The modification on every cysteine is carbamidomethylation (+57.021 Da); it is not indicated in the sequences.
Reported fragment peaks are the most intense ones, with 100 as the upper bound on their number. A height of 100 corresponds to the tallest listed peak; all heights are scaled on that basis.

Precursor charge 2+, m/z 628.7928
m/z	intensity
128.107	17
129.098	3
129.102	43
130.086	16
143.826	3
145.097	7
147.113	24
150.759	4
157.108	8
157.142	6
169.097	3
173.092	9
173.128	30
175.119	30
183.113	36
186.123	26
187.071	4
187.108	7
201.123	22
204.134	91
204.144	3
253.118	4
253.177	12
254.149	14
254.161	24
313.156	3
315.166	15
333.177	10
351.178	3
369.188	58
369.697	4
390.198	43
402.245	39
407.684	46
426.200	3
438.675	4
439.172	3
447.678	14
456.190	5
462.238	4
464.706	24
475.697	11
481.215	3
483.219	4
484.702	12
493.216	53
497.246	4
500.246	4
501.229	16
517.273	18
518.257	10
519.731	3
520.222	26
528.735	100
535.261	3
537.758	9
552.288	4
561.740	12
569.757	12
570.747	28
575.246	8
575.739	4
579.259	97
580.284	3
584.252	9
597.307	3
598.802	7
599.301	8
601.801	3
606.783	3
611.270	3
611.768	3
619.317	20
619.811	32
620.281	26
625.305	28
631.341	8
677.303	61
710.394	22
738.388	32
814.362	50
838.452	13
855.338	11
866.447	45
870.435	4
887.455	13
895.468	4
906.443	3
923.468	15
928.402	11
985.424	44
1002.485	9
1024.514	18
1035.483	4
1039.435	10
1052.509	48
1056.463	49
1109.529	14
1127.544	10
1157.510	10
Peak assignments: y1 +R (175.119), y3 +NL (402.245), y4 +D (517.273), y5 +C (677.303), y6 +H (814.362), y6++ (407.684), y7 +N (928.402), y7++ (464.706), y8 +G (985.424), y8++ (493.216), y9 +A (1056.463), y9++ (528.735), y10 +T (1157.510), y10++ (579.259), b2 +VT (201.123), b6 (580.284), b8 +CD (855.338), y1-H2O (157.108), y4-NH3 (500.246), y7-NH3++ (456.190), y8-NH3++ (484.702), y9-NH3 (1039.435), y9-H2O++ (519.731), y9-NH3++ (520.222), y10-NH3++ (570.747), b2-H2O (183.113), b3-H2O (254.149), b5-NH3 (426.200), a2 (173.128), a6 (552.288), parent-NH3++ (620.281), int(TA-CO) (145.097), int(TA) (173.092)
Best match: VTAGNHCDNLR (confident, 99%)
Molecular formula: C49H81N19O18S
Error: -1.4 ppm
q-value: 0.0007
Protein: Keratin, type II cuticular Hb2 (KRT82, Q9NSB4)
Protein positions: 320-330

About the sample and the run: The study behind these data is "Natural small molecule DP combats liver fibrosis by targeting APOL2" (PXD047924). organism=Homo sapiens. Digestion of the proteins employed trypsin. Precursors were fragmented using HCD; instrument: Q Exactive.